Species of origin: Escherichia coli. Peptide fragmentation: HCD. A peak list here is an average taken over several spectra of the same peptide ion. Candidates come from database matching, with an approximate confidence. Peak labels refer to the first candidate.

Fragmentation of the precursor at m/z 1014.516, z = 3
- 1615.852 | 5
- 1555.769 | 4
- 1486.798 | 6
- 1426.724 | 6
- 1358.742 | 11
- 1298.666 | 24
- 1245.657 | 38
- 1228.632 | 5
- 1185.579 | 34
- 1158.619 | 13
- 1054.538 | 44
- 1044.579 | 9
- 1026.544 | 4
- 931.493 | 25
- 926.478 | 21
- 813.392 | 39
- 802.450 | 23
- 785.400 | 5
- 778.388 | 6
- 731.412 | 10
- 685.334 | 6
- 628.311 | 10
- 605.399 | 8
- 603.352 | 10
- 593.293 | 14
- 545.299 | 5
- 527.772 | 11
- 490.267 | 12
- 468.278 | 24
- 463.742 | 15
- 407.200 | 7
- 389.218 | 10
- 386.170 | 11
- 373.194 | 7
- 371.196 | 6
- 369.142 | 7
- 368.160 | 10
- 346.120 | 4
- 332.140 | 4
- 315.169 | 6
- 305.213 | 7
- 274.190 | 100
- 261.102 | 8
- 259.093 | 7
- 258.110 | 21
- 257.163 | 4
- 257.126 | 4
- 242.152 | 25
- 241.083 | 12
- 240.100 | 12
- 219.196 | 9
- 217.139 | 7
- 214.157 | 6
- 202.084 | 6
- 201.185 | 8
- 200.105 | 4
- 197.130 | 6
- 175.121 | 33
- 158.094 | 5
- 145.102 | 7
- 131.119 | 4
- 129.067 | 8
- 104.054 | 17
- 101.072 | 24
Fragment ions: y1+ 175.121; y2+ 274.190; y3+ 389.218; y4+ 490.267; y5+ 603.352; y6+ 731.412; y7+ 802.450; y8+ 931.493; y9+ 1044.579; y10+ 1158.619; y11+ 1245.657; y12+ 1358.742; y13+ 1486.798; y14+ 1615.852; b1+ 468.278; b2+ 628.311; b3+ 685.334; b4+ 813.392; b5+ 926.478; b6+ 1054.538; b7+ 1185.579; b8+ 1298.666; b9+ 1426.724; b10+ 1555.769; y1-NH3+ 158.094; y2-NH3+ 257.163; y11-NH3+ 1228.632; a4+ 785.400; a6+ 1026.544; int AQ 200.105; int SN 202.084; int QL-CO 214.157; int QE-H2O 240.100; int QL 242.152; int QE 258.110; int ISN 315.169; int C[Carbamidomethyl]GQ 346.120; int QEQ-H2O 368.160; int IQE 371.196; int LQM 373.194; int QEQ 386.170; imm(Q) 101.072; imm(M) 104.054; cleaved tag 305.213
Peptide: [iTRAQ8plex]-YC[Carbamidomethyl]GQLQMIQEQISNLEAQITDVR
Estimated confidence: 99%
Runners-up: none
Modifications: an iTRAQ 8-plex tag on the N-terminus and carbamidomethylation on C2; Share of listed intensity explained: 82%; Backbone bonds with an ion: 22 of 22; Order not fixed by the main ion series: none